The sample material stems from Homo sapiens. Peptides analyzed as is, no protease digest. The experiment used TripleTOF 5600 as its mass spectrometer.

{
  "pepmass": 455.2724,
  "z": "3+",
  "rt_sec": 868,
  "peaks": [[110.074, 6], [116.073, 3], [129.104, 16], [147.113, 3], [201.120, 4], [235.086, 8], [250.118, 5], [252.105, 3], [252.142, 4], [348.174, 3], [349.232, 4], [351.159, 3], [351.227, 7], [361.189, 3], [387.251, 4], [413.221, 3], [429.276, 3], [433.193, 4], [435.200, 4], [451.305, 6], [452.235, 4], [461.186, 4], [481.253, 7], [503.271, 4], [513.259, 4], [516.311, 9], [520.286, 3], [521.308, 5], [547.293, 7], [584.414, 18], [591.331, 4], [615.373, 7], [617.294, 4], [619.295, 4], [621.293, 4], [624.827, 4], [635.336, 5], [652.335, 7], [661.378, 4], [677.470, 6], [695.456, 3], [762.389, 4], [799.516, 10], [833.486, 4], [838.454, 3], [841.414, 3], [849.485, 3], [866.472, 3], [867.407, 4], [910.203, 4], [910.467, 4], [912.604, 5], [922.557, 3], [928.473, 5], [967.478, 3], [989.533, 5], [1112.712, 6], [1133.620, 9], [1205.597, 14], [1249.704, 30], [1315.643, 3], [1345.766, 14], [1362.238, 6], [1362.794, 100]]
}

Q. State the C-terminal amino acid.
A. K, that is, lysine.

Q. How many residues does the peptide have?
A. Number of residues: 12.

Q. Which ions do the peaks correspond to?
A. 110.07 Imm-H, 129.10 y1-H2O, 147.11 y1, 235.09 b2-NH3, 252.11 b2, 435.20 b4-NH3, 452.24 b4, 503.27 b9^2, 547.29 b5-H2O, 584.41 y5, 635.34 b6-NH3, 652.34 b6, 695.46 y6-NH3, 762.39 b7-H2O, 799.52 y7, 912.60 y8, 1112.71 y10

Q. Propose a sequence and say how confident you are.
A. NHVTLSQPKIVK (high)

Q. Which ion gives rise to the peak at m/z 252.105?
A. m/z 252.105 represents b2, namely the first 2 residues (NH), charge 1+.

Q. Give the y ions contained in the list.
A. y1, y5, y7, y8 and y10.

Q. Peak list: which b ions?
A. b2, b4, b6 and b9.

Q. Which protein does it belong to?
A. Beta-2-microglobulin (B2M, P61769), residues 103 to 114.